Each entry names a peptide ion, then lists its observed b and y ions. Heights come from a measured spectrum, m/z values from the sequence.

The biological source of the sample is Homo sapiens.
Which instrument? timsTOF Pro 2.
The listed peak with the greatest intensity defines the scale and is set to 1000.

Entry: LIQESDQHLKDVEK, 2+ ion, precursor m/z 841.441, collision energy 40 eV
375.224 | 618 [y3];
484.277 | 724 [b4];
490.251 | 1000 [y4];
618.346 | 683 [y5];
686.336 | 911 [b6];
731.430 | 780 [y6];
868.489 | 659 [y7];
951.453 | 829 [b8];
996.547 | 846 [y8];
1064.537 | 813 [b9];
1111.574 | 471 [y9];
1198.606 | 659 [y10];
1307.659 | 219 [b11];
1327.649 | 228 [y11];
1406.727 | 569 [b12]

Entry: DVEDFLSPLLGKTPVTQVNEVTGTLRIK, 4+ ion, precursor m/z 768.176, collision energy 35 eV
344.145 | 832 [b3];
565.830 | 876 [y10++];
606.241 | 699 [b5];
719.325 | 699 [b6];
788.499 | 974 [y7];
942.549 | 1000 [y17++];
970.522 | 398 [b18++];
971.060 | 602 [y18++];
1016.610 | 407 [y9];
1130.653 | 664 [y10];
1132.670 | 487 [y21++];
1176.187 | 672 [y22++];
1229.721 | 301 [y11];
1232.729 | 752 [y23++]

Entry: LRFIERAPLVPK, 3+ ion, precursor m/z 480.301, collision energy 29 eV
244.166 | 314 [y2];
408.248 | 237 [b6++];
443.767 | 294 [b7++];
492.293 | 249 [b8++];
548.835 | 917 [b9++];
553.371 | 122 [y5];
585.356 | 22 [y10++];
598.369 | 1000 [b10++];
624.408 | 197 [y6];
659.388 | 287 [b5];
983.578 | 170 [b8];
1096.663 | 85 [b9]

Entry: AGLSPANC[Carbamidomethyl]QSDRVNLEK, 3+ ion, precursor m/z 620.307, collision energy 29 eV
242.150 | 326 [b3];
329.182 | 867 [b4];
426.235 | 246 [b5];
681.825 | 409 [y11++];
717.344 | 455 [y12++];
758.452 | 280 [y6];
765.870 | 1000 [y13++];
792.383 | 231 [b15++];
809.386 | 928 [y14++];
865.928 | 599 [y15++];
873.479 | 186 [y7];
894.439 | 784 [y16++];
1248.600 | 163 [y10];
1362.643 | 114 [y11]

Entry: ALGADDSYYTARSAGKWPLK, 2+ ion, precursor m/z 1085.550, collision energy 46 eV
357.250 | 323 [y3];
543.241 | 1000 [b6];
543.329 | 785 [y4];
630.273 | 531 [b7];
728.445 | 477 [y6];
956.400 | 200 [b9];
1113.653 | 415 [y10]